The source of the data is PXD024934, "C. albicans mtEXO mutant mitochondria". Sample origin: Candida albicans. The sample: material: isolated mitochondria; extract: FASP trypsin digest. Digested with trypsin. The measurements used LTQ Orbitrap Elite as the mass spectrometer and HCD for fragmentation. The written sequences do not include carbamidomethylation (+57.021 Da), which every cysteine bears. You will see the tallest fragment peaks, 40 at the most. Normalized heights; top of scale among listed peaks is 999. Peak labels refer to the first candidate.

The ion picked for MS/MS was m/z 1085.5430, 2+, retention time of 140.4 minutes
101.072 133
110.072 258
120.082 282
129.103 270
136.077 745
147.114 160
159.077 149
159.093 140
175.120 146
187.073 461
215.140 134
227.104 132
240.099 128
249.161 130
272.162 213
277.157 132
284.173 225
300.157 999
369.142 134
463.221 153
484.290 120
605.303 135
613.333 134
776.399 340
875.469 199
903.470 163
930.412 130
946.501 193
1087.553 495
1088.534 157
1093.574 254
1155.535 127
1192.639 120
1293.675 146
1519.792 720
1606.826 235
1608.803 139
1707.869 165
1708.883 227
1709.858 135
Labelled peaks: {"147.114": "y1", "284.173": "y2", "484.290": "y4", "613.333": "y5", "776.399": "y6", "875.469": "y7", "946.501": "y8", "1093.574": "y9", "1192.639": "y10", "1519.792": "y13", "1606.826": "y14", "1707.869": "y15", "187.073": "b2", "300.157": "b3", "463.221": "b4", "129.103": "y1-18", "159.077": "a2", "272.162": "a3", "227.104": "PE internal", "249.161": "LY-28 internal", "277.157": "LY internal", "110.072": "immonium H", "120.082": "immonium F", "136.077": "immonium Y", "1708.883": "y15 iso1"}
Best candidate: DALYTSPETVFAVYESLHK (prob. 99%)
Molecular formula: C100H148N22O32 | Calculated monoisotopic mass: 2169.0630 Da | Intensity explained: 74% | Cleavages seen: 14 of 18 | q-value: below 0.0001 | Organism: Candida albicans